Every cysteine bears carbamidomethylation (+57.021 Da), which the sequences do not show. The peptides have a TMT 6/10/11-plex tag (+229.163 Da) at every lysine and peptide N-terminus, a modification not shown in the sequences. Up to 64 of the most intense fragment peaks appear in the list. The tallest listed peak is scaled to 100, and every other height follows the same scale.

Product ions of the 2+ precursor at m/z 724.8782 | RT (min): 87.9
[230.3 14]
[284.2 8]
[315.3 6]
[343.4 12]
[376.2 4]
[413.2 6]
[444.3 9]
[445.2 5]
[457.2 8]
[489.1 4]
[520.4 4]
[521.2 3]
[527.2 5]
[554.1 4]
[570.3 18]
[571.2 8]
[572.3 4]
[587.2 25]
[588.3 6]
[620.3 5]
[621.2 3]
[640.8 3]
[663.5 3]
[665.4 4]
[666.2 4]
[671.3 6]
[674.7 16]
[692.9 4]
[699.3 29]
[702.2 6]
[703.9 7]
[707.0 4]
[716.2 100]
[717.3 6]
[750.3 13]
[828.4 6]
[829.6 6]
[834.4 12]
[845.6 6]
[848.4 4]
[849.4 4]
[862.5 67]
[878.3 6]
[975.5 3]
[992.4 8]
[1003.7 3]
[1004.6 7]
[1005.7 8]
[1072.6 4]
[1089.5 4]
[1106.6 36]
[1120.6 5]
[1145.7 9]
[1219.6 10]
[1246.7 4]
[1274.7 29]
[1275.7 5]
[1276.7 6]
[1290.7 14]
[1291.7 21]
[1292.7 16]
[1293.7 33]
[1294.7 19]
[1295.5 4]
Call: LNNQYPWER (confidence 99%)
Precursor error: +0.5 ppm; Explained intensity: 55%; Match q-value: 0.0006; Source protein: WASH complex subunit 4 (PAPYR_618, A0ABQ8UUT7); Precursor neutral mass: 1447.742 Da; Stretches of unproven order: P6-W7
Labelled peaks:
[230.3 14] ?
[284.2 8] ?
[315.3 6] a1
[343.4 12] b1
[376.2 4] ?
[413.2 6] ?
[444.3 9] ?
[445.2 5] ?
[457.2 8] b2
[489.1 4] ?
[520.4 4] ?
[521.2 3] ?
[527.2 5] ?
[554.1 4] ?
[570.3 18] y4-NH3
[571.2 8] ?
[572.3 4] ?
[587.2 25] y4
[588.3 6] y4 iso1
[620.3 5] ?
[621.2 3] ?
[640.8 3] ?
[663.5 3] ?
[665.4 4] ?
[666.2 4] ?
[671.3 6] ?
[674.7 16] ?
[692.9 4] ?
[699.3 29] b4
[702.2 6] ?
[703.9 7] ?
[707.0 4] ?
[716.2 100] p-H2O²⁺
[717.3 6] ?
[750.3 13] y5
[828.4 6] ?
[829.6 6] ?
[834.4 12] a5
[845.6 6] ?
[848.4 4] ?
[849.4 4] ?
[862.5 67] b5
[878.3 6] y6
[975.5 3] y7-NH3
[992.4 8] y7
[1003.7 3] ?
[1004.6 7] ?
[1005.7 8] ?
[1072.6 4] ?
[1089.5 4] y8-NH3
[1106.6 36] y8
[1120.6 5] ?
[1145.7 9] b7
[1219.6 10] ?
[1246.7 4] ?
[1274.7 29] b8
[1275.7 5] b8 iso1
[1276.7 6] ?
[1290.7 14] ?
[1291.7 21] ?
[1292.7 16] ?
[1293.7 33] ?
[1294.7 19] ?
[1295.5 4] ?

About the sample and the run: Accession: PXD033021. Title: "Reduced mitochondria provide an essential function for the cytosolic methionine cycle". The biological source of the sample is Paratrimastix pyriformis. Experimental condition: material: cells; tmt channels: differential centrifugation subcellular fractions (LOPIT). The proteins had been digested by trypsin. MS/MS on Orbitrap Fusion, fragmentation by CID. Low-resolution MS/MS; allow 0.5 m/z on fragment masses.